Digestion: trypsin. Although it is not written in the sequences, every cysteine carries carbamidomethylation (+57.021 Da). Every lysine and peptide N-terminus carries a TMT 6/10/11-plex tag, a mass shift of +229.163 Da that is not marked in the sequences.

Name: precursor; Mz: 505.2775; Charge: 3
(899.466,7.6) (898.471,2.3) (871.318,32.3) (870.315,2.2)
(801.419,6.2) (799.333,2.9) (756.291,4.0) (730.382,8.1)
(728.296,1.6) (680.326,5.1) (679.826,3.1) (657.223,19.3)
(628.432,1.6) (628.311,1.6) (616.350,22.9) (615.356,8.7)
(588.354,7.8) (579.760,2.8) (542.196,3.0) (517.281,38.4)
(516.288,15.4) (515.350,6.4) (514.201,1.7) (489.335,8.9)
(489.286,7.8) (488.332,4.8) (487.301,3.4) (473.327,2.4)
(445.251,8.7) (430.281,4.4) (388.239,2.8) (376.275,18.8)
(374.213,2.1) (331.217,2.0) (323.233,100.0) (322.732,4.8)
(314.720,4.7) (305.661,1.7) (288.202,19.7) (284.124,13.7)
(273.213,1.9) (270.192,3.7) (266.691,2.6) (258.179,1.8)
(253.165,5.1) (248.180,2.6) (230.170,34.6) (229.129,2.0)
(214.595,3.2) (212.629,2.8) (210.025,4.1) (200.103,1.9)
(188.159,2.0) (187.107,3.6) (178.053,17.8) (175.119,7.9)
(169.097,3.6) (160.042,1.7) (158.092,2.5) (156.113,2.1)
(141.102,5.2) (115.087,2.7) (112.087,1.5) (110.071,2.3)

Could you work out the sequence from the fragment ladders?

The precursor ion (m/z 505.2775, charge 3+) has a neutral mass of 1512.811 Da.

y series from the C-terminal end, starting value H2O + H+ (19.018):
y1 175.119: +156.101 = R
y3 374.213: +199.094 = a gap that could be A + Q
y4 445.251: +71.038 = A
y5 516.288: +71.037 = A
y6 615.356: +99.068 = V
y7 730.382: +115.026 = D
y8 801.419: +71.037 = A
y9 898.471: +97.052 = P
Spacing between the final y ion and MH+: 615.35 = an unread stretch

The b ions, taken from the N-terminus, build up from a proton (1.007):
b1 331.217: +330.210 = T with the terminal +229.16
b2 388.239: +57.022 = G
b3 517.281: +129.042 = E
b4 616.350: +99.069 = V
b? 899.466: +283.116 = a gap that could be P + W

Result: TGEVPADVAA[gap 199.094]R, incomplete where a mass is shown.

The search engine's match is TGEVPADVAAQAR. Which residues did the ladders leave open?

199.094: QA, 199.096 by calculation
The peptide's calculated mass is 1512.810 Da.

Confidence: 0.99
Peak identities: b3 at 517.281, whole tag at 230.170, b4 at 616.350, y5 at 516.288, PAD internal at 284.124, y4 at 445.251, y6 at 615.356, y7 at 730.382, y1 at 175.119, a4 at 588.354, a3 at 489.286, b7 at 899.466, y8 at 801.419, b2 at 388.239, y1-NH3 at 158.092, y9 at 898.471, y3 at 374.213, y2-NH3 at 229.129, b1 at 331.217, imm R-NH3 at 112.087